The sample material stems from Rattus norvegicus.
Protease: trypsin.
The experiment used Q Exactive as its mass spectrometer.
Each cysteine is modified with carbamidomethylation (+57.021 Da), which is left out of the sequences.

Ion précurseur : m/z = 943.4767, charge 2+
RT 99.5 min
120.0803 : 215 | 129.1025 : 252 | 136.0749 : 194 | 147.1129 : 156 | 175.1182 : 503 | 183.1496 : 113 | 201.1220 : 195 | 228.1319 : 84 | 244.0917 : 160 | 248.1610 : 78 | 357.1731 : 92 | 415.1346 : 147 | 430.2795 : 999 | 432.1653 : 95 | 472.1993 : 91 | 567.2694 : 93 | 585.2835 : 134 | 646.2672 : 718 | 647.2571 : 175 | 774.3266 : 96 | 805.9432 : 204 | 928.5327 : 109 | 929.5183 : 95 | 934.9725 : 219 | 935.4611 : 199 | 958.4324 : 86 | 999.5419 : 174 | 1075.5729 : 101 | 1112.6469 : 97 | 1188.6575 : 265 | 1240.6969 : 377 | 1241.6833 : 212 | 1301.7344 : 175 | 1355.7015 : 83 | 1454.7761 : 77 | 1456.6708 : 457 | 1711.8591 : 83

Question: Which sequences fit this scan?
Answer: CDRVDQLAAQLADLAAR, 99%

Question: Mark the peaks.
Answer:
  430.2795 y4
  646.2672 b5
  175.1182 y1
  1456.6708 b13
  1240.6969 y12
  934.9725 p-NH3++
  805.9432 y15++
  999.5419 y10
  244.0917 int DQ
  415.1346 b3-NH3
  928.5327 y9
  1112.6469 y11
  774.3266 b6
  432.1653 b3
  357.1731 int DQL
  958.4324 b8
  1711.8591 b16
  1355.7015 y13
  1454.7761 y14

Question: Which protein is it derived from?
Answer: Vinculin (Vcl, P85972), residues 545 to 561.

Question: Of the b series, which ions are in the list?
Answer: b3, b5, b6, b8, b13 and b16.

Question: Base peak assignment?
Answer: The peak at m/z 430.2795 comes from y4, that is, the last 4 residues (LAAR), charge 1+.